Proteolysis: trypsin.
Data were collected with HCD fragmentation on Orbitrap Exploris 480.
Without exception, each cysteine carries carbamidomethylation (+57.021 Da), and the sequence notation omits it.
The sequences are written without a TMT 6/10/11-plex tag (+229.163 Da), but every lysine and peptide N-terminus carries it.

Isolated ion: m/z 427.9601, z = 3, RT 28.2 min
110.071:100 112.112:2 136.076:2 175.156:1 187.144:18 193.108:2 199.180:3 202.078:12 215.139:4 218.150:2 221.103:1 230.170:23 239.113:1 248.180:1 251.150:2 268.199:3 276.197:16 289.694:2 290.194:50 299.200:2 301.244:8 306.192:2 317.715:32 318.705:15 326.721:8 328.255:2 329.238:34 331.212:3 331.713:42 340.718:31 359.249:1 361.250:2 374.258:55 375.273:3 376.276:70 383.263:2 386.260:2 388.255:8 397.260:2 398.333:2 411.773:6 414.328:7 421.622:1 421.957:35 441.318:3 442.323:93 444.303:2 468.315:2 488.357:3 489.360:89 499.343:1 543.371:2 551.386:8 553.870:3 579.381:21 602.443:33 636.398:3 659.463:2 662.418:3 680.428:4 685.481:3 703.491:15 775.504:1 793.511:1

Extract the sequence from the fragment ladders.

The precursor's neutral mass is 1280.858 Da, given m/z 427.9601 and charge 3+.

y ions in order from the C-terminus, measured from water plus a proton (19.018):
y1 376.276: +357.258 = K(+229.16)
y2 489.360: +113.084 = L/I
y3 602.443: +113.083 = L/I
y4 703.491: +101.048 = T
MH+ exceeds the last y ion by 578.37, corresponding to a stretch that the mass alone does not identify

b ions read from the N-terminal end; the starting point is a proton (1.007):
b1 329.238: +328.231 = V with the terminal +229.16
b2 442.323: +113.085 = L/I
b3 579.381: +137.058 = H
b4 680.428: +101.047 = T
b5 793.511: +113.083 = L/I
Between the last b ion and the whole peptide (MH+ - H2O): 470.34 = maybe K(+229.16) + L/I; order not shown

The spectrum matches VLHTLIK, whose calculated mass is 1280.859 Da. The ladders do not distinguish L from I.

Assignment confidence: 95%
Assigned peaks: 110.071 [H immonium], 187.144 [internal TL-CO], 215.139 [internal TL], 221.103 [internal HT-H2O], 230.170 [tag ion], 239.113 [internal HT], 251.150 [internal LH], 290.194 [b3++], 301.244 [a1], 329.238 [b1], 331.713 [b4-H2O++], 340.718 [b4++], 359.249 [y1-NH3], 376.276 [y1], 388.255 [b5-H2O++], 397.260 [b5++], 411.773 [y5-H2O++], 414.328 [a2], 421.957 [precursor-H2O+++], 442.323 [b2], 468.315 [y6-H2O++], 489.360 [y2], 551.386 [a3], 579.381 [b3], 602.443 [y3], 662.418 [b4-H2O], 680.428 [b4], 685.481 [y4-H2O], 703.491 [y4], 775.504 [b5-H2O], 793.511 [b5]